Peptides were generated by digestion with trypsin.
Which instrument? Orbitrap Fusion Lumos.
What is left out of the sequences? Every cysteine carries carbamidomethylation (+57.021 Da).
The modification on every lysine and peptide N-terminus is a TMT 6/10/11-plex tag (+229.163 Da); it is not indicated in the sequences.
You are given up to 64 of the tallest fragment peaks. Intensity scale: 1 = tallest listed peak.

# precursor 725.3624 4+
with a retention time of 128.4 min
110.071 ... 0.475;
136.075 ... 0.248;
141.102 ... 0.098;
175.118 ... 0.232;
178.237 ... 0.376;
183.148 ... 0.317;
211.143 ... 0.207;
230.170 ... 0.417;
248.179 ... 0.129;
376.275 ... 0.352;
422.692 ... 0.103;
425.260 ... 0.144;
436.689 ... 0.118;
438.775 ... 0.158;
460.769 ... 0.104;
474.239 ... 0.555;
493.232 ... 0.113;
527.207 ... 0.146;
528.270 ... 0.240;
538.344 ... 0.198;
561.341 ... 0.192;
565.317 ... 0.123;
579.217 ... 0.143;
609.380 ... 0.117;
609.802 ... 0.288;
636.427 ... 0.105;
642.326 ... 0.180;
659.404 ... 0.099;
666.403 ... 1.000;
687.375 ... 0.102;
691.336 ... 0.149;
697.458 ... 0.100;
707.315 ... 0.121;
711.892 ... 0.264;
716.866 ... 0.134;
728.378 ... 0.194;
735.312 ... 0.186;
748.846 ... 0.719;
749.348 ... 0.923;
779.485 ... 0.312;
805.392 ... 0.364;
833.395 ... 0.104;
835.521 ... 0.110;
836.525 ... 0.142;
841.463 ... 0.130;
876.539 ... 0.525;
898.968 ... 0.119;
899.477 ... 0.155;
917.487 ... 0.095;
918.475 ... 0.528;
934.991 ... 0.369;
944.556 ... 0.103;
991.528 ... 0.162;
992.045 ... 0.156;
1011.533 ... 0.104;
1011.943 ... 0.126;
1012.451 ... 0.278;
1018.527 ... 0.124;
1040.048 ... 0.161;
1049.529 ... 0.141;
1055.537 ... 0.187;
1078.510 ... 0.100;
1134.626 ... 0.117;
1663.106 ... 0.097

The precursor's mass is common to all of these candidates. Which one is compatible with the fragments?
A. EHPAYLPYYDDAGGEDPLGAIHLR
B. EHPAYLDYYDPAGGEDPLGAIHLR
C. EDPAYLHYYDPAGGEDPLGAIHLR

Answer: C (EDPAYLHYYDPAGGEDPLGAIHLR). Ion types: b and y; matched: 11 for A, 14 for B and 18 for C.

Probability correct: 0.99
Ion assignments: 110.071 = imm(H), 136.075 = imm(Y), 175.118 = y1, 183.148 = PL-CO internal, 211.143 = PL internal, 230.170 = cleaved tag, 425.260 = y3, 438.775 = y8++, 474.239 = b2, 527.207 = PAGGED internal, 528.270 = b7++, 538.344 = y4, 579.217 = HYYD internal, 609.380 = y5, 609.802 = b8++, 642.326 = b4, 666.403 = y6, 691.336 = b9++, 748.846 = b10++, 749.348 = b10++ M+1, 779.485 = y7, 805.392 = b5, 876.539 = y8, 918.475 = b6, 1011.943 = b16++, 1012.451 = b16++ M+1, 1055.537 = b7
Likely also present: TAYYLTSQTMVDNVALR, 3+, precursor 725.72. Ions: 565.317 = b3, 687.375 = y6, 728.378 = b4, 841.463 = b5, 917.487 = y8, 1018.527 = y9